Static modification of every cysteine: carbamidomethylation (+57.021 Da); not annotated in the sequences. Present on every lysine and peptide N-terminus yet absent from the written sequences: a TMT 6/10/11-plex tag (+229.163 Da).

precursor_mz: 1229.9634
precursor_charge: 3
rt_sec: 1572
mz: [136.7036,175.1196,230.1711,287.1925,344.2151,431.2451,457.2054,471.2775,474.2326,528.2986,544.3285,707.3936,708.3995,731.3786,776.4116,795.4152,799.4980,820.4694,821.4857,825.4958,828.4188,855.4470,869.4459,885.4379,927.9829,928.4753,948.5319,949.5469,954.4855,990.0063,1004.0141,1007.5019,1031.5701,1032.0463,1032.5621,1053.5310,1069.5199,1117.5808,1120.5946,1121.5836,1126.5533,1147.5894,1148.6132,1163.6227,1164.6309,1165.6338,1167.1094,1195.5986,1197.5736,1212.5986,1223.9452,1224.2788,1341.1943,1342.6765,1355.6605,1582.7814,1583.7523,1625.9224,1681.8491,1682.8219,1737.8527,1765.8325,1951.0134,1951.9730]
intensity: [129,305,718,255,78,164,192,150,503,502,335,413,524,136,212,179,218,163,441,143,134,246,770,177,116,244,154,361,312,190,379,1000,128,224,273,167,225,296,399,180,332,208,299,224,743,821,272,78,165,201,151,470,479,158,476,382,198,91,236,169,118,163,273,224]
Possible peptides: {"GPSGPP(+15.99)GP(+15.99)DGNKGEP(+15.99)GVVGAVGTAGPSGPSGLP(+15.99)GER": "40%"}
Precursor neutral mass: 3686.868 Da
Identified fragments: 175.1196 is y1; 230.1711 is cleaved tag; 287.1925 is b1; 457.2054 is y4-NH3; 471.2775 is b3; 474.2326 is y4; 528.2986 is b4; 544.3285 is int. KGE; 731.3786 is y7; 776.4116 is b12^2+; 795.4152 is b7; 828.4188 is y8; 869.4459 is b14^2+; 885.4379 is y9; 954.4855 is b16^2+; 1004.0141 is b17^2+; 1053.5310 is b18^2+; 1069.5199 is y11; 1117.5808 is b20^2+; 1126.5533 is y12; 1167.1094 is b21^2+; 1197.5736 is y13; 1223.9452 is prec-H2O^3+; 1224.2788 is prec-NH3^3+; 1355.6605 is y15; 1582.7814 is y18; 1681.8491 is y19; 1737.8527 is b14; 1951.0134 is y22

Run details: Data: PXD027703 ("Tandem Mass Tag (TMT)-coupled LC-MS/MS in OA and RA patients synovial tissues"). Organism(s): Homo sapiens. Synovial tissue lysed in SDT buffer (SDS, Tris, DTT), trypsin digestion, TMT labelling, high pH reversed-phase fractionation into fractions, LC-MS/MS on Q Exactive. Conditions of this sample: run type: fraction series; material: synovial tissue; mixed groups: rheumatoid arthritis pools and osteoarthritis pools; extract: high pH reversed-phase peptide fraction. Digestion: trypsin. Instrument: Q Exactive (fragmentation by HCD).